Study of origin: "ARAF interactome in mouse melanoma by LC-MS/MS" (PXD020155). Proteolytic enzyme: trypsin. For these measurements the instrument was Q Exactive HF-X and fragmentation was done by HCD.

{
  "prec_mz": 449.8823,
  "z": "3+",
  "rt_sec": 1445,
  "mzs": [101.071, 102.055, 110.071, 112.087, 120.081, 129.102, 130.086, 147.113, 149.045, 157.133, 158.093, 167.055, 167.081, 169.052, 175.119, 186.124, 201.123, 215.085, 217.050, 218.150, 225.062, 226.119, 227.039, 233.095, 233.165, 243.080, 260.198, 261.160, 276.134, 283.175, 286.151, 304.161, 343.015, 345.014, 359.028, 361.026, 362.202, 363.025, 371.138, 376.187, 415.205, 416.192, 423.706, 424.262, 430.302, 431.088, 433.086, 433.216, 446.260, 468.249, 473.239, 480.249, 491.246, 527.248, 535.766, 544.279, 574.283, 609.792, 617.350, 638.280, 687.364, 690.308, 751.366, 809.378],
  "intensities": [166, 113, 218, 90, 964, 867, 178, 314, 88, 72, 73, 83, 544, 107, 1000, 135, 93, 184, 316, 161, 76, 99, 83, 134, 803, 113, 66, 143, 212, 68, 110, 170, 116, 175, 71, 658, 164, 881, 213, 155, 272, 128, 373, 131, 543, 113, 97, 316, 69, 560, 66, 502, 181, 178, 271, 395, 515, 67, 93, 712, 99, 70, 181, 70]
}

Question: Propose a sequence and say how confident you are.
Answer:
- EMQLRQEEER (99%)

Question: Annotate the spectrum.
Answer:
175.119 → y1
480.249 → y7 2+
544.279 → y8 2+
423.706 → y6 2+
535.766 → y8-NH3 2+
371.138 → b3-H2O
304.161 → y2
101.071 → imm(Q)
233.095 → a2
243.080 → b2-H2O
102.055 → a1
286.151 → y2-H2O
112.087 → imm(R-NH3)
158.093 → y1-NH3
690.308 → y5
609.792 → y9 2+